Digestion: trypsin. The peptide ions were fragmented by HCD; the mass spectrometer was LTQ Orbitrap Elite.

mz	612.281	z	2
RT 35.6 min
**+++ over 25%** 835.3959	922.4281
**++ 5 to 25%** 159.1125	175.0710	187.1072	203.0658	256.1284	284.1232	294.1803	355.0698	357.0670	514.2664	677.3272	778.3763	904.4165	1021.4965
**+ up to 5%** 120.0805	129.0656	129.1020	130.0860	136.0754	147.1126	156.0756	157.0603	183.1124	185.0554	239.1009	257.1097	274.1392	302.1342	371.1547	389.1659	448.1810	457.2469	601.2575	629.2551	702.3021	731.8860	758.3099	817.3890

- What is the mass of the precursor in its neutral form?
  In daltons, 1222.547, from (m/z − 1.00728) × 2.

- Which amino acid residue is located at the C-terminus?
  The residue is lysine (K).

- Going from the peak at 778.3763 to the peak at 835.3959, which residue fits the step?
  The difference is 57.0196, which corresponds to glycine (G), residue mass 57.0215.

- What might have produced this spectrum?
  N[Deamidated]SVSGTYGYFK
Chance of being right: 98%

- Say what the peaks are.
  147.1126 = y1+; 294.1803 = y2+; 457.2469 = y3+; 514.2664 = y4+; 677.3272 = y5+; 778.3763 = y6+; 835.3959 = y7+; 922.4281 = y8+; 1021.4965 = y9+; 203.0658 = b2+; 302.1342 = b3+; 389.1659 = b4+; 129.1020 = y1-H2O+; 130.0860 = y1-NH3+; 817.3890 = y7-H2O+; 904.4165 = y8-H2O+; 185.0554 = b2-H2O+; 284.1232 = b3-H2O+; 371.1547 = b4-H2O+; 175.0710 = a2+; 274.1392 = a3+; 159.1125 = int SV-CO; 187.1072 = int SV; 120.0805 = imm F; 136.0754 = imm Y

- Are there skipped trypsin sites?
  Zero missed sites.